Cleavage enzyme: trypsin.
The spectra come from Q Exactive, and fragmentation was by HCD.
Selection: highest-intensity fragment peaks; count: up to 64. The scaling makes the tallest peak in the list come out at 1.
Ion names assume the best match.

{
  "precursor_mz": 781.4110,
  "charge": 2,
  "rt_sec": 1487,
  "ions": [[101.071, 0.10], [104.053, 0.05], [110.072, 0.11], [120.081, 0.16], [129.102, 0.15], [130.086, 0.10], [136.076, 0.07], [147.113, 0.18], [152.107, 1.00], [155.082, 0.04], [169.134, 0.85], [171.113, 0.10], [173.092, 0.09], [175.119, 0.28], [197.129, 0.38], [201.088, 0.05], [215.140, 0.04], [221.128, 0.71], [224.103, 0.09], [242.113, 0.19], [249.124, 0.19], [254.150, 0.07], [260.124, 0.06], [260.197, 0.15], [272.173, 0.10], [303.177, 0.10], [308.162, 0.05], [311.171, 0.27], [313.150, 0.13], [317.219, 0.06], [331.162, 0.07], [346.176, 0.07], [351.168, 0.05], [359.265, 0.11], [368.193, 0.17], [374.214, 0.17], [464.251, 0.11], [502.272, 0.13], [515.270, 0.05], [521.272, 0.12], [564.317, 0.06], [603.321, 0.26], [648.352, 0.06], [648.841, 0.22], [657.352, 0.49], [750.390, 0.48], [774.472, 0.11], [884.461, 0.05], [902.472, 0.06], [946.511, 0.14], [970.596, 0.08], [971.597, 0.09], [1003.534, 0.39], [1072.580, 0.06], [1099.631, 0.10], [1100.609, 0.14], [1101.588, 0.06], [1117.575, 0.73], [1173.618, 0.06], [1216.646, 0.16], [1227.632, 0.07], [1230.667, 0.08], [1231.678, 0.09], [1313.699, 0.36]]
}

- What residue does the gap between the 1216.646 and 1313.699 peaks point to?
  The distance between the peaks is 97.053, which fits the residue mass of proline (P), 97.053.

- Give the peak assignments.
  y_1 +R 175.12, y_2 +Q 303.18, y_3 +A 374.21, y_4 +Q 502.27, y_5 +T 603.32, y_6 +F 750.39, y_7 +K(+68.03) 946.51, y_8 +G 1003.53, y_9 +N 1117.58, y_10 +V 1216.65, y_11 +P 1313.70, y_11++ 657.35, b_2 +TF 249.12, b_3 +P 346.18, y_11-H2O++ 648.35, y_11-NH3++ 648.84, a_2 221.13, int. PV-CO 169.13, int. PV 197.13, int. GK(+68.03) 254.15, int. PVN 311.17, int. NGK(+68.03) 368.19, int. PVNGK(+68.03) 564.32, Imm-Q 101.07, Imm-F 120.08

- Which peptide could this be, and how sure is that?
  #1 TFPVNGK(+68.03)FTQAQR	almost certain, 99%

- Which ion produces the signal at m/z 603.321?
  mz=603.321; ion=y_5; description=the last 5 residues (TQAQR), charge 1+